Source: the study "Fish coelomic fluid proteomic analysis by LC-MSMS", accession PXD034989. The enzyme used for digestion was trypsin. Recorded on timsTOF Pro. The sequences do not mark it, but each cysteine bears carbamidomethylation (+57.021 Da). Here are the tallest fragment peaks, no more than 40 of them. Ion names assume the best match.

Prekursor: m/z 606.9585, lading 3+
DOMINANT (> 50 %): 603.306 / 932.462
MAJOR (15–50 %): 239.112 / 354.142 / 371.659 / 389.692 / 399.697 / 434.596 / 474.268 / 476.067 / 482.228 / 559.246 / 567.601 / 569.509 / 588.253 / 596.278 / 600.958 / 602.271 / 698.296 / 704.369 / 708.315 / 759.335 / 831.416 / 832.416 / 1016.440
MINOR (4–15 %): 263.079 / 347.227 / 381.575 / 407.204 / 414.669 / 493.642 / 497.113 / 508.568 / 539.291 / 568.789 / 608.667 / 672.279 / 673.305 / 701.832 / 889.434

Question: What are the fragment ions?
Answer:
* 239.112 = b2
* 354.142 = b3
* 371.659 = b6-NH3++
* 407.204 = y7-H2O++
* 474.268 = y4
* 482.228 = b4
* 559.246 = b9++
* 596.278 = b5
* 600.958 = p-H2O+++
* 603.306 = y5
* 673.305 = b11++
* 759.335 = b6
* 831.416 = y7
* 932.462 = y8

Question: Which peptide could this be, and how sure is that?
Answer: THDKNYQTEVEELGR
Conf.: 99%

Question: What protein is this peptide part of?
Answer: Cathepsin S (GSONMT00063154001, A0A060WZT4, Oncorhynchus mykiss), residues 101 to 115.